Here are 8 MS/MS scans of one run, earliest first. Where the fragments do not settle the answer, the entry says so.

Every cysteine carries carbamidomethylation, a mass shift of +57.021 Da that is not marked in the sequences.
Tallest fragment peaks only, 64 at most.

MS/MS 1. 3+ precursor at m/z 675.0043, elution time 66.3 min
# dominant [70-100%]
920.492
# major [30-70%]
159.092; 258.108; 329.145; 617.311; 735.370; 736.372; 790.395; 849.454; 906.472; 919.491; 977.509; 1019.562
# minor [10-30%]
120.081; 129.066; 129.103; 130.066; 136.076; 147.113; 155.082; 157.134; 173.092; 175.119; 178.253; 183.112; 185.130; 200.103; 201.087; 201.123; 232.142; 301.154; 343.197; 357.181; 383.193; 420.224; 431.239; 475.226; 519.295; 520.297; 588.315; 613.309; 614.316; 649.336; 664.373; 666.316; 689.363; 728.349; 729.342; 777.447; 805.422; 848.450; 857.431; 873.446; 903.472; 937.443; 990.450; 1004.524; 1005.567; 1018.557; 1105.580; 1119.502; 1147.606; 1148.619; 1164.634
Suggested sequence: LKGEGEATWLM[Oxidation]TTINEGR at M+1
Reliability: 90%
Also possible: n/a
Cleavages seen: 8 of 17
Organism: Moorella thermoacetica
Peak annotations:
175.119 → y1 +R
232.142 → y2 +G
475.226 → y4 +NE
588.315 → y5 +I
689.363 → y6 +T
790.395 → y7 +T
937.443 → y8 +M[Oxidation]
614.316 → b6
873.446 → y8-64
159.092 → immonium W

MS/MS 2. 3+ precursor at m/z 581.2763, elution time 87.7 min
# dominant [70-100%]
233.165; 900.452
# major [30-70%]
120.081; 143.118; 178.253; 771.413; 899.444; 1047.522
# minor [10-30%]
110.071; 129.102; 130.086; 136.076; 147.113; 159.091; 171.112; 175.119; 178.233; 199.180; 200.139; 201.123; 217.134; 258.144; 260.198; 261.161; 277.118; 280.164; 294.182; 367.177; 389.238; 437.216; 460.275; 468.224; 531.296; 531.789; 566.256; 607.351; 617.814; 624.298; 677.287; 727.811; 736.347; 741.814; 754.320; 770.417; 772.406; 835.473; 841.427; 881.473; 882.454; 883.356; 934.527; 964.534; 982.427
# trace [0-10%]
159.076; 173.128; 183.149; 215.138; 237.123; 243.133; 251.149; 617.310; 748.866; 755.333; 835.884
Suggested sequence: GTATTVEVVEGMEFDR at M+1
Reliability: 90%
Also possible: n/a
Cleavages seen: 7 of 15
Peak annotations:
175.119 → y1 +R
437.216 → y3 +FD
566.256 → y4 +E
754.320 → y6 +GM
883.356 → y7 +E
982.427 → y8 +V
159.076 → b2 +GT
120.081 → immonium F

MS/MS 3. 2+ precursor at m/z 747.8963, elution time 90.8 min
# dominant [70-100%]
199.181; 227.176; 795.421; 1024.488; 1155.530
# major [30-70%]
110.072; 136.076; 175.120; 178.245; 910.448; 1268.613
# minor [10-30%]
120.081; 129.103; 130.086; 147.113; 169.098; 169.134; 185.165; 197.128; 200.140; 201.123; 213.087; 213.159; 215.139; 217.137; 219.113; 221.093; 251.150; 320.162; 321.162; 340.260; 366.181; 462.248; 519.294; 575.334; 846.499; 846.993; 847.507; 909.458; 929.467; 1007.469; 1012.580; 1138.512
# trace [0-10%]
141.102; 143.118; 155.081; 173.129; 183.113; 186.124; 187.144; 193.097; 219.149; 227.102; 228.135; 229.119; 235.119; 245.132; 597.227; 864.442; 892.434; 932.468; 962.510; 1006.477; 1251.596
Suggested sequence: IIIMNN[Deamidated]GYLGMVR
Reliability: 95%
Also possible: n/a
Cleavages seen: 8 of 12
Peak annotations:
175.120 → y1 +R
462.248 → y4 +GMV
575.334 → y5 +L
795.421 → y7 +GY
910.448 → y8 +N[Deamidated]
1024.488 → y9 +N
1155.530 → y10 +M
1268.613 → y11 +I
227.176 → b2 +II
340.260 → b3 +I
1007.469 → y9-17
1138.512 → y10-17
1251.596 → y11-17
199.181 → a2
193.097 → int(GY-28)
217.137 → int(IM-28)
221.093 → int(GY)
245.132 → int(IM)
136.076 → immonium Y

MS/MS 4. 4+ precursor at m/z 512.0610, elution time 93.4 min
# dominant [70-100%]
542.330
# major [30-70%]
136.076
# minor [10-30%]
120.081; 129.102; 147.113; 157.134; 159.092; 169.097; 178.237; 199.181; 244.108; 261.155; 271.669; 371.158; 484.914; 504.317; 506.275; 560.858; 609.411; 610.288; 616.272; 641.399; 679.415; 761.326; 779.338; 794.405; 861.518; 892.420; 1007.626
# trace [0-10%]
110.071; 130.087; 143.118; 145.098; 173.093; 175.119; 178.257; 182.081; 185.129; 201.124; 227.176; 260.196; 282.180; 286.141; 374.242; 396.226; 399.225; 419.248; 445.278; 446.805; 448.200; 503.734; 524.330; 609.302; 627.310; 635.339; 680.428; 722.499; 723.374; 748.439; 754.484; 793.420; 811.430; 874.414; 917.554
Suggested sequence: QKPGTDLALLN[Deamidated]GLLHVIIK at M+1
Reliability: 90%
Also possible: n/a
Cleavages seen: 9 of 18
Peak annotations:
147.113 → y1 +K
260.196 → y2 +I
609.411 → y5 +HVI
722.499 → y6 +L
446.805 → y8^2 +GL
1007.626 → y9 +N[Deamidated]
504.317 → y9^2
560.858 → y10^2 +L
374.242 → y10^3
627.310 → b6
811.430 → b8 +LA
129.102 → y1-18
130.087 → y1-17
120.081 → b2-18^2
169.097 → b3-17^2
609.302 → b6-18
610.288 → b6-17
723.374 → b7-17
793.420 → b8-18
794.405 → b8-17
286.141 → int(LN[Deamidated]G)
371.158 → int(PGTD)
399.225 → int(LLN[Deamidated]G)
110.071 → immonium H

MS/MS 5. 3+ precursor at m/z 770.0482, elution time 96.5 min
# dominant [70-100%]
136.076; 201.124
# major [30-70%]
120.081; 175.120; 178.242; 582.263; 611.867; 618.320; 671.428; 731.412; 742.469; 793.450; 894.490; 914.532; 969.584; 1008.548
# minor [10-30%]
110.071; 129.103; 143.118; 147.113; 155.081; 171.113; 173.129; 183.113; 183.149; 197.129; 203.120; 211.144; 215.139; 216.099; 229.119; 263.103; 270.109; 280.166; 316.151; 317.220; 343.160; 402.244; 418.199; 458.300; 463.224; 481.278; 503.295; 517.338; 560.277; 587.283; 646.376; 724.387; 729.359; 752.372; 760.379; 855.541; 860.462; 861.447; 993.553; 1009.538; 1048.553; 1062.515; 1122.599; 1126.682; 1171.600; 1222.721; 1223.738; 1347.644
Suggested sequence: FDVTPTVTVSDGDLEIDTVQR at M+1
Reliability: 99%
Also possible: n/a
Cleavages seen: 12 of 20
Organism: Moorella thermoacetica
Peak annotations:
175.120 → y1 +R
402.244 → y3 +VQ
503.295 → y4 +T
618.320 → y5 +D
731.412 → y6 +I
860.462 → y7 +E
1347.644 → y12
263.103 → b2 +FD
463.224 → b4 +VT
560.277 → b5 +P
760.379 → b7 +TV
861.447 → b8 +T
120.081 → immonium F

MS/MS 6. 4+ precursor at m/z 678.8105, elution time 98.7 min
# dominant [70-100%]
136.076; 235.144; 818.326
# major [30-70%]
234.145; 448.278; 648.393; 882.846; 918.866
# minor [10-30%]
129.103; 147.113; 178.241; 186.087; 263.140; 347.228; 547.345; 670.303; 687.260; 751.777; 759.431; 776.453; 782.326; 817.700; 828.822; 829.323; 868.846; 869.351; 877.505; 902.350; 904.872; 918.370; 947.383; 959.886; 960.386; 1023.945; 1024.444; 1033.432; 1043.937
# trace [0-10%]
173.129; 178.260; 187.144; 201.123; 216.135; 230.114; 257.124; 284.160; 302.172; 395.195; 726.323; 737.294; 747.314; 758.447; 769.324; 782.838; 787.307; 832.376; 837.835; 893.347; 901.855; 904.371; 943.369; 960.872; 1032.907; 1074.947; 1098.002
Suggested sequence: YVANAFGYYNVGYDEATQTVTISK, carrying a calcium ion in place of two protons (+37.947 Da) at an undetermined site
Reliability: 40%
Also possible: n/a
Peak annotations:
147.113 → y1 +K
234.145 → y2 +S
347.228 → y3 +I
448.278 → y4 +T
547.345 → y5 +V
648.393 → y6 +T
776.453 → y7 +Q
877.505 → y8 +T
832.376 → y15^2
1023.945 → y18^2 +GYY
263.140 → b2 +YV
129.103 → y1-18
216.135 → y2-18
758.447 → y7-18
759.431 → y7-17
235.144 → a2
257.124 → int(ANA)
284.160 → int(TVT-18)
302.172 → int(TVT)
136.076 → immonium Y
1024.444 → y18^2 isotope

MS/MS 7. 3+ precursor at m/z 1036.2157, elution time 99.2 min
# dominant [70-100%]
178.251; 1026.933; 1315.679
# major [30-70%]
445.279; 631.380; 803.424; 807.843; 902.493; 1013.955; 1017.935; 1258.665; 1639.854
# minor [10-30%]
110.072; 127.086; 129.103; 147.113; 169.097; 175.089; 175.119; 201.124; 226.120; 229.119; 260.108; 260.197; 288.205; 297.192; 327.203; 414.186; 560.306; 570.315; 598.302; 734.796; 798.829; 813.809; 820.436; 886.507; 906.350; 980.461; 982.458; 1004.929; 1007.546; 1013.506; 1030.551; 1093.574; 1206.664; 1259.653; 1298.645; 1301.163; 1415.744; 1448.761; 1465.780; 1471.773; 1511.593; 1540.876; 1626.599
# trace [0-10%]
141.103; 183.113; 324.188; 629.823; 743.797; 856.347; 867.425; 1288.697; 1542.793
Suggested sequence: VM[Oxidation]TLHPGDLILTGTPAGVGPMQVGDTIEIR at M+2
Reliability: 90%
Also possible: n/a
Cleavages seen: 14 of 29
Organism: Moorella thermoacetica
Peak annotations:
175.119 → y1 +R
288.205 → y2 +I
631.380 → y5 +TIE
803.424 → y7 +GD
902.493 → y8 +V
1030.551 → y9 +Q
1258.665 → y11 +PM
629.823 → y11^2
1315.679 → y12 +G
1471.773 → y14 +GV
1542.793 → y15 +A
1639.854 → y16 +P
820.436 → y16^2
598.302 → b5
1093.574 → b10
1206.664 → b11 +L
1465.780 → b14 +TGT
1013.506 → y9-17
1298.645 → y12-17
183.113 → b2-64
141.103 → int(PA-28)
169.097 → int(PA)
201.124 → int(DL-28)
226.120 → int(PAG)
229.119 → int(DL)
260.108 → int(MQ)
110.072 → immonium H

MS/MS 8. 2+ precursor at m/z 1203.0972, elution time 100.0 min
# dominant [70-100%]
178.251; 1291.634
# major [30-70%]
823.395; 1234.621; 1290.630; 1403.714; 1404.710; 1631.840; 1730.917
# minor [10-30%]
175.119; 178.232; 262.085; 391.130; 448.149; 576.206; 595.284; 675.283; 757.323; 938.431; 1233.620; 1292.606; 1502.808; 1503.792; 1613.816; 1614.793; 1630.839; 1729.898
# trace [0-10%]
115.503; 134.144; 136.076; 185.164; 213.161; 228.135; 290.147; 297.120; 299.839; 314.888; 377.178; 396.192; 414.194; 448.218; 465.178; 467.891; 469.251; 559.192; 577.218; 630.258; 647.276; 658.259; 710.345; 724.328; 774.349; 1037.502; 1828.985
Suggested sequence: M[Oxidation]NEGQVVQVIGPVVDVEFASDR at M+1
Reliability: 99%
Also possible: n/a
Cleavages seen: 19 of 21
Peak annotations:
175.119 → y1 +R
290.147 → y2 +D
377.178 → y3 +S
448.218 → y4 +A
595.284 → y5 +F
724.328 → y6 +E
823.395 → y7 +V
938.431 → y8 +D
1037.502 → y9 +V
1233.620 → y11 +PV
1290.630 → y12 +G
1403.714 → y13 +I
1502.808 → y14 +V
1630.839 → y15 +Q
1729.898 → y16 +V
1828.985 → y17 +V
262.085 → b2 +M[Oxidation]N
391.130 → b3 +E
448.149 → b4 +G
576.206 → b5 +Q
675.283 → b6 +V
774.349 → b7 +V
1613.816 → y15-17
559.192 → b5-17
658.259 → b6-17
710.345 → b7-64
757.323 → b7-17
185.164 → int(VI-28)
213.161 → int(VI)
228.135 → int(QV)
1234.621 → y11 isotope
1291.634 → y12 isotope
1404.710 → y13 isotope
1631.840 → y15 isotope

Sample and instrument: The sample was taken from Moorella thermoacetica ATCC 39073. Sample conditions: strain: ATCC 39073. Protease used: trypsin. The instrument in this experiment was Orbitrap Fusion Lumos; ions were fragmented by HCD.